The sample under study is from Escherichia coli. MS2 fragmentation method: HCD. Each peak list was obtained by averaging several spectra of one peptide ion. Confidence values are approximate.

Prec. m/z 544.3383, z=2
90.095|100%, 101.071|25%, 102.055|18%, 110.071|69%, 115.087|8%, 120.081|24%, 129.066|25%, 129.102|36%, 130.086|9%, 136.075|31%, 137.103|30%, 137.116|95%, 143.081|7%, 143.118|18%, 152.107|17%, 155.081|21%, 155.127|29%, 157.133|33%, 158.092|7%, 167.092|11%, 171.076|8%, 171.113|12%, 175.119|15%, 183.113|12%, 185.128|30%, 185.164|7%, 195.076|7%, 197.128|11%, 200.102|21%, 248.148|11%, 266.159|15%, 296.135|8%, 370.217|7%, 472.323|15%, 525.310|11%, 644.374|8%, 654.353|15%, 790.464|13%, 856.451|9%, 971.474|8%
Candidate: ALLK(+8.01)EAGLEK(+8.01)
Reliability: firm
Formula: C36[13C]12H86N8[15N]4O15; Monoisotopic mass: 1086.6620 Da; Intensity explained: 30%; Bonds covered: 5 of 9; Protein: Dipeptide-binding protein (dppA, P23847); Position in protein: 361-370; Taxon: Escherichia coli; Residues whose order the peaks leave open: A1-L2, A6-E9
Annotation:
y(1)-H2O+ 137.116
a(2)+ 157.133
b(2)+ 185.128
y(1)+ 155.127
imm E 102.055
y(2)-H2O+ 266.159
y(6)+ 654.353
y(7)+ 790.464
y(5)+ 525.310